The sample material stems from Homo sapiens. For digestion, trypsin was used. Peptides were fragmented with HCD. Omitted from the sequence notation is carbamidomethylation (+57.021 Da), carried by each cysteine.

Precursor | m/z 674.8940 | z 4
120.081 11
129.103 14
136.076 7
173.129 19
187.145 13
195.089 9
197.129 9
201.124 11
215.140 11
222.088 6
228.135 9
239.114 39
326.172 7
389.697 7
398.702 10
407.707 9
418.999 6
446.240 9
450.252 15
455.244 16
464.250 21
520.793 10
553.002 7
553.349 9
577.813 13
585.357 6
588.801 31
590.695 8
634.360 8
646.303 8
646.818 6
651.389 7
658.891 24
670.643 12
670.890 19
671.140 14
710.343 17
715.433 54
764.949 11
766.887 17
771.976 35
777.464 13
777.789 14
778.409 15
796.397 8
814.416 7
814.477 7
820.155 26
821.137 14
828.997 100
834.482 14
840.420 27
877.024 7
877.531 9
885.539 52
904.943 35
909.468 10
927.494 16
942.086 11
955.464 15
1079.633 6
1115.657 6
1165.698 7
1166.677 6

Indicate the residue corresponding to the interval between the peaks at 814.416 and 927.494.
Peak-to-peak difference 113.078; matches leucine or isoleucine (L/I), residue mass 113.084.

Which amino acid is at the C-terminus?
The residue is lysine (K).

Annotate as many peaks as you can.
immonium F	120.081
y1-H2O	129.103
int TL-CO	187.145
int TL-H2O	197.129
int TL	215.140
int LN	228.135
b2	239.114
b8-H2O++	398.702
b8++	407.707
b4-H2O	450.252
b9-H2O++	455.244
b9++	464.250
b10++	520.793
y13+++	553.002
b11++	577.813
y9++	585.357
y14+++	590.695
b12++	634.360
y10++	658.891
parent-NH3++++	670.643
parent-NH3++++ iso1	670.890
parent-NH3++++ iso2	671.140
y11++	715.433
y12++	771.976
b8-H2O	796.397
b8	814.416
y21+++	820.155
y13++	828.997
y14-NH3++	877.024
y14-NH3++ iso1	877.531
y14++	885.539
b9	927.494
y15++	942.086
y18++	1079.633

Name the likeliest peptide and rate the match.
THKTASSTLLNILFRFGQKHRLK
P(correct): 0.99

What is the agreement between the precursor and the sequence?
m/z (calc) = 674.8922; error = +2.6 ppm.

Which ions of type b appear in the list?
b2, b8, b9, b10, b11 and b12.

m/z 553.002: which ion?
For m/z 553.002, the assignment is y13+++: the last 13 residues (NILFRFGQKHRLK), charge 3+.

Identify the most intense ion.
The annotation at m/z 828.997 is y13++, which stands for the last 13 residues (NILFRFGQKHRLK), charge 2+.